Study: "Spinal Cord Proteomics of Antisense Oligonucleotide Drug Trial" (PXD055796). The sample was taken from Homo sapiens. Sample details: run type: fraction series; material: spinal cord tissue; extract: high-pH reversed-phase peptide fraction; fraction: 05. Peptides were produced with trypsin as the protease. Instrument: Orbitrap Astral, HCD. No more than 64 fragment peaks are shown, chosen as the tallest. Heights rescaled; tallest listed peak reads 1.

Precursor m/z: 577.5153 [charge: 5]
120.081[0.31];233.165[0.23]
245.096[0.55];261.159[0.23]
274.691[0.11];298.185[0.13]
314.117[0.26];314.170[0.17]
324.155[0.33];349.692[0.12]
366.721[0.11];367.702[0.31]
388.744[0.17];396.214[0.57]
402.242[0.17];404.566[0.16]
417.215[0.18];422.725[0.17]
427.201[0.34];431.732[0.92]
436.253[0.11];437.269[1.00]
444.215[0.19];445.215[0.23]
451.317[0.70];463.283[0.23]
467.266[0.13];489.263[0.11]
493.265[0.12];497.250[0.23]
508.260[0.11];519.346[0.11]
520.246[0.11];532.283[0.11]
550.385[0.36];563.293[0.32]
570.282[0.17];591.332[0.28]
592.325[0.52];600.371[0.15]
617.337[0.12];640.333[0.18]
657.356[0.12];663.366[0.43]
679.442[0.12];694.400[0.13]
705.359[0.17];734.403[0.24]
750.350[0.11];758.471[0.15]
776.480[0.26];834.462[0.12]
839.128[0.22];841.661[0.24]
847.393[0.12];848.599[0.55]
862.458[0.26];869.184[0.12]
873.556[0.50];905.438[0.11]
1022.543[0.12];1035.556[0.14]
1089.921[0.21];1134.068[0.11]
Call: (+304.21)-GTEAAGAMFLEAIPM(+15.99)SIPPEVK(+304.21) (confidence 0.65); else (+304.21)-GTEAAGAM(+15.99)FLEAIPMSIPPEVK(+304.21) (confidence 0.25)
The site of the modification is ambiguous.
From protein: Alpha-1-antitrypsin (SERPINA1, P01009)
Protein positions: 368-389
Peak labels (top candidate):
120.081[0.31] (F immonium);233.165[0.23] (unassigned)
245.096[0.55] (unassigned);261.159[0.23] (unassigned)
274.691[0.11] (unassigned);298.185[0.13] (unassigned)
314.117[0.26] (unassigned);314.170[0.17] (int(LEA))
324.155[0.33] (int(PPE));349.692[0.12] (unassigned)
366.721[0.11] (unassigned);367.702[0.31] (unassigned)
388.744[0.17] (y4++);396.214[0.57] (unassigned)
402.242[0.17] (unassigned);404.566[0.16] (unassigned)
417.215[0.18] (unassigned);422.725[0.17] (unassigned)
427.201[0.34] (unassigned);431.732[0.92] (unassigned)
436.253[0.11] (unassigned);437.269[1.00] (y5++)
444.215[0.19] (unassigned);445.215[0.23] (unassigned)
451.317[0.70] (y1+);463.283[0.23] (b2+)
467.266[0.13] (unassigned);489.263[0.11] (unassigned)
493.265[0.12] (unassigned);497.250[0.23] (unassigned)
508.260[0.11] (unassigned);519.346[0.11] (unassigned)
520.246[0.11] (unassigned);532.283[0.11] (unassigned)
550.385[0.36] (y2+);563.293[0.32] (unassigned)
570.282[0.17] (unassigned);591.332[0.28] (unassigned)
592.325[0.52] (b3+);600.371[0.15] (unassigned)
617.337[0.12] (unassigned);640.333[0.18] (unassigned)
657.356[0.12] (unassigned);663.366[0.43] (b4+)
679.442[0.12] (y3+);694.400[0.13] (unassigned)
705.359[0.17] (unassigned);734.403[0.24] (b5+)
750.350[0.11] (unassigned);758.471[0.15] (y4-H2O+)
776.480[0.26] (y4+);834.462[0.12] (a7+)
839.128[0.22] (unassigned);841.661[0.24] (unassigned)
847.393[0.12] (unassigned);848.599[0.55] (unassigned)
862.458[0.26] (b7+);869.184[0.12] (unassigned)
873.556[0.50] (unassigned);905.438[0.11] (unassigned)
1022.543[0.12] (unassigned);1035.556[0.14] (unassigned)
1089.921[0.21] (unassigned);1134.068[0.11] (unassigned)